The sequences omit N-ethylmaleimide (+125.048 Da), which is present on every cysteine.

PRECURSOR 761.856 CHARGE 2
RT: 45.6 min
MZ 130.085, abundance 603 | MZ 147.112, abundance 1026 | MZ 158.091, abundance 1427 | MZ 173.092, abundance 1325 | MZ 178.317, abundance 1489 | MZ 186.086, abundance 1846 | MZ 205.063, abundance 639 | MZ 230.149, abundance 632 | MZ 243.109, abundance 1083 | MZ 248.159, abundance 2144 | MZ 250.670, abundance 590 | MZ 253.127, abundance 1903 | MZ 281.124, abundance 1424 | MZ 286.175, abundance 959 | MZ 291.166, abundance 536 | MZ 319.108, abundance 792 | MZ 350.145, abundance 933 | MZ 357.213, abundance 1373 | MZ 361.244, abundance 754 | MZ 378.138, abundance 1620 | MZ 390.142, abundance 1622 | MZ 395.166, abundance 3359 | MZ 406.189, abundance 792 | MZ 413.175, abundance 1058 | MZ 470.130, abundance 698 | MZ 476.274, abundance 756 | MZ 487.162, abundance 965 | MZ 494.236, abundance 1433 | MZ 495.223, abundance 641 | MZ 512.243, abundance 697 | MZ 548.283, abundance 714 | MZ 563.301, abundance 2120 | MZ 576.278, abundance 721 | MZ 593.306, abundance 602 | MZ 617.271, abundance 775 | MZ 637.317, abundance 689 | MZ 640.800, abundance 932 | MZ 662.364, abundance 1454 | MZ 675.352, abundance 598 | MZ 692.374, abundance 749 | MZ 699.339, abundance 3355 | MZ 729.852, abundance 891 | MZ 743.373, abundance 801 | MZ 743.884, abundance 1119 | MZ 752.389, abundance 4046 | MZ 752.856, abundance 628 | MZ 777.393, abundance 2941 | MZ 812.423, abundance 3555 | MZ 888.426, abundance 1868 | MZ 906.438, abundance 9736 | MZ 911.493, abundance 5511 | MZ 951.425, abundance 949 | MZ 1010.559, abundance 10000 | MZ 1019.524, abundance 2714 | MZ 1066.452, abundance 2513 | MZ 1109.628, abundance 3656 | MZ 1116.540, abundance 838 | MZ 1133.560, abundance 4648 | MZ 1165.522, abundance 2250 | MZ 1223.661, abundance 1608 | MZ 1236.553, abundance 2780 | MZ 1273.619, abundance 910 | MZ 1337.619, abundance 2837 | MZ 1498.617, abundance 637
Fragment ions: y1-NH3 = 130.085 | y1 = 147.112 | a2 = 158.091 | b2 = 186.086 | y2-H2O = 230.149 | b3 = 243.109 | y2 = 248.159 | internal GM(ox)N = 319.108 | y3 = 361.244 | b4 = 390.142 | y4 = 476.274 | b5-NH3 = 487.162 | y5 = 563.301 | b6 = 617.271 | y11 2+ = 640.800 | y6 = 662.364 | p-CH4SO 2+ = 729.852 | p-H2O 2+ = 752.856 | y7 = 777.393 | y8-H2O = 888.426 | y8 = 906.438 | y9 = 1019.524 | y10-NH3 = 1116.540 | y10 = 1133.560 | y12-CH4SO = 1273.619 | y12 = 1337.619
Candidate sequences:
#1 NAGM(ox)NIEDVSDITK, probability 0.99
Modifications: oxidation on M4; Theoretical neutral mass: 1521.6981 Da; Explained intensity: 41%; Protein match: Cytidine deaminase-like protein (FGENESH: predicted gene_2.450, A0A0K3CA69); Residues: 45-58; Organism: Rhodotorula toruloides; Precursor neutral mass: 1521.697 Da

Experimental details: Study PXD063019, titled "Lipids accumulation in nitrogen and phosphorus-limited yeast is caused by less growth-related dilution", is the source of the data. The study covers Yarrowia lipolytica and Rhodotorula toruloides. Conditions of this sample: strain: IFO0880; material: cells; method: label-free data-dependent acquisition, Orbitrap Fusion Lumos. The proteins had been digested by trypsin. Ion dissociation was performed by HCD.